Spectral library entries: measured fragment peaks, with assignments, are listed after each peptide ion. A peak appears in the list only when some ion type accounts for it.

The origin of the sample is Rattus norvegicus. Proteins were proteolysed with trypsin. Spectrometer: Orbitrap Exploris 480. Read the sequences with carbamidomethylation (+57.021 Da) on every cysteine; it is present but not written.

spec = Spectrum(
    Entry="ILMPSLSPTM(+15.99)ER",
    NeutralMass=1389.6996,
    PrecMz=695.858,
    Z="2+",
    x=[175.119, 199.181, 227.175, 517.252, 649.297, 936.445, 969.499, 1033.497],
    RelativeIntensity=[894, 773, 999, 353, 429, 318, 853, 736],
    ion=["y1+", "a2+", "b2+", "y9++", "y5+", "y8+", "y9-CH4SO+", "y9+"]
)
How sure: 99%